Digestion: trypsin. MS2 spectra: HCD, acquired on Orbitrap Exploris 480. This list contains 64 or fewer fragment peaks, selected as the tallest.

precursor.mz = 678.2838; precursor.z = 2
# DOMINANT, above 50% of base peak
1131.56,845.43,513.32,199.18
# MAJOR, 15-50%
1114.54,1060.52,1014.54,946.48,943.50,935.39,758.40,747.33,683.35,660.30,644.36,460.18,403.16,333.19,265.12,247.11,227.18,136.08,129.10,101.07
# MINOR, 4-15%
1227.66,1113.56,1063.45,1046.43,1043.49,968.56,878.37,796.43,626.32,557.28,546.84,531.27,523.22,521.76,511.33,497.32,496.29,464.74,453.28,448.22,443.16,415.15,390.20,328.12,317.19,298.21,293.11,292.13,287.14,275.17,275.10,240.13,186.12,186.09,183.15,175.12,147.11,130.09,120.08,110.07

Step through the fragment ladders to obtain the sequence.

Given a precursor m/z of 678.2838 and a charge of 2+, the neutral mass equals 1354.553 Da.

y ladder, starting at 19.018 for water plus a proton, read from the C-terminus:
y1 147.11: +128.09 = K
y2 333.19: +186.08 = W
y3 448.22: +115.03 = D
y5 660.30: +212.08 = a gap (could be D + P, in either order)
y6 747.33: +87.03 = S
y7 878.37: +131.04 = M
y8 935.39: +57.02 = G
y9 1063.45: +128.06 = Q
Interval from the last y ion to the full peptide (MH+): 292.11 = a gap (could be E + Y, in either order)

Together the steps give <292.11>QGMS<212.08>DWK, with each open stretch written as its mass.

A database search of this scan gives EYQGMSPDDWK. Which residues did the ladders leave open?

EY weighs 292.106, for the gap of 292.11.
PD weighs 212.080, for the gap of 212.08.
Calculated mass 1354.550 Da; observed 1354.553 Da.

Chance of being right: 99%
Peak labels:
- immonium Q, 101.07
- y1-H2O, 129.10
- y1-NH3, 130.09
- immonium Y, 136.08
- y1, 147.11
- a2, 265.12
- b2-H2O, 275.10
- b2, 293.11
- int. PDD, 328.12
- y2, 333.19
- b3-H2O, 403.16
- int. SPDD, 415.15
- y3, 448.22
- b4-H2O, 460.18
- y9-H2O 2+, 523.22
- y5, 660.30
- y6, 747.33
- y7, 878.37
- y8, 935.39
- y9-NH3, 1046.43
- y9, 1063.45